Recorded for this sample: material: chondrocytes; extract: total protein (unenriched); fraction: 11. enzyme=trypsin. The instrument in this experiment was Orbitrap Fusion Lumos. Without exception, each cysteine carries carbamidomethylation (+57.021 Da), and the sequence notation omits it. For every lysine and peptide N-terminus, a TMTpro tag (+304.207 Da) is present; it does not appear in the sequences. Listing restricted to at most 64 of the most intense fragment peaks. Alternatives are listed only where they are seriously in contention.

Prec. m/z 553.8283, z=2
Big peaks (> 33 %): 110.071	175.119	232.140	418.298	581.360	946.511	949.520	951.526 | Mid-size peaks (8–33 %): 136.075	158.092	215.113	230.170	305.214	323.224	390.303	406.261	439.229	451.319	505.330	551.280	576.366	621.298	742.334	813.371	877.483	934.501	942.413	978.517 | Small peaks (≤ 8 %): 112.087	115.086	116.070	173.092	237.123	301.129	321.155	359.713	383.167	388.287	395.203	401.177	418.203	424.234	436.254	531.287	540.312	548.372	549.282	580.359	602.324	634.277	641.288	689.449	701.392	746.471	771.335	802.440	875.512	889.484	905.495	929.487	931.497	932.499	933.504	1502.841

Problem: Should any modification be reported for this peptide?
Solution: None.

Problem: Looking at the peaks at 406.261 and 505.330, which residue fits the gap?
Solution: Delta = 99.069; match: valine (V) (residue mass 99.068).

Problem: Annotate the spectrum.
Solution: 175.119 (y1) | 232.140 (y2) | 418.203 (y4) | 531.287 (y5) | 602.324 (y6) | 701.392 (y7) | 406.261 (b1) | 505.330 (b2) | 576.366 (b3) | 689.449 (b4) | 746.471 (b5) | 875.512 (b6) | 158.092 (y1-NH3) | 215.113 (y2-NH3) | 401.177 (y4-NH3) | 548.372 (a3) | 112.087 (imm R-NH3) | 305.214 (tag ion)

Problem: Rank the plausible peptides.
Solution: TVAIGEGR - near certain
Probably co-isolated: LYHEATSDTYR (3+), giving 439.229 (y3) | 581.360 (b2) | 641.288 (y5) | 742.334 (y6) | 813.371 (y7) | 942.413 (y8)